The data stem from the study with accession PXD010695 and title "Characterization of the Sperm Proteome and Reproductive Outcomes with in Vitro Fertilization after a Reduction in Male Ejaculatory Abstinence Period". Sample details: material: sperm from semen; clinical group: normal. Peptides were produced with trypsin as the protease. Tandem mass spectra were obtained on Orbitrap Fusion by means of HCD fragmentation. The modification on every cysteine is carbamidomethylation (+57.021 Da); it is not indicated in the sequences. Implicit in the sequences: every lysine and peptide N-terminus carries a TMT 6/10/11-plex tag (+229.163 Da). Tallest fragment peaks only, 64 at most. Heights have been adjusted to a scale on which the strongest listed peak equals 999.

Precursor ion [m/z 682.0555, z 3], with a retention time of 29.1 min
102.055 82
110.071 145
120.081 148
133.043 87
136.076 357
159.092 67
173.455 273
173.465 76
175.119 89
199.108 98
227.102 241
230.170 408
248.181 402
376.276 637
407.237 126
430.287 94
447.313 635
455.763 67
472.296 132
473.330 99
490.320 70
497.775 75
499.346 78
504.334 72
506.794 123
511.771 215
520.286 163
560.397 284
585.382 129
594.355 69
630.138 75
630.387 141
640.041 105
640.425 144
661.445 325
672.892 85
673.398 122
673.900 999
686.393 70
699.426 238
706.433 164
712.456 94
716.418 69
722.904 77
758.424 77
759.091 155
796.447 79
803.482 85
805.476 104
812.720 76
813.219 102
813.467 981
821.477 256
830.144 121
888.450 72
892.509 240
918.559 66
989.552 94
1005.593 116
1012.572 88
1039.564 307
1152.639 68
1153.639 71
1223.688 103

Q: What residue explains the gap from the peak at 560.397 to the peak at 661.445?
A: Spacing 101.048 -> threonine (T), residue mass 101.048.

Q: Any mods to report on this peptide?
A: No modification to report.

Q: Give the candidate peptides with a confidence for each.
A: EILNNPELACTLAK (prob. 0.99)

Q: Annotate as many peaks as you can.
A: 376.276 y1 +K, 447.313 y2 +A, 560.397 y3 +L, 661.445 y4 +T, 821.477 y5 +C, 892.509 y6 +A, 1005.593 y7 +L, 472.296 b2 +EI, 585.382 b3 +L, 699.426 b4 +N, 813.467 b5 +N, 1039.564 b7 +PE, 1152.639 b8 +L, 1223.688 b9 +A, 430.287 y2-NH3, 796.447 b5-NH3, 199.108 PE-CO internal, 227.102 PE internal, 102.055 imm. E, 133.043 imm. C(cam), 230.170 whole tag, 1153.639 b8 isotope

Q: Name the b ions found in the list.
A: b2, b3, b4, b5, b7, b8 and b9.

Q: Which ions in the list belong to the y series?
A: y1, y2, y3, y4, y5, y6 and y7.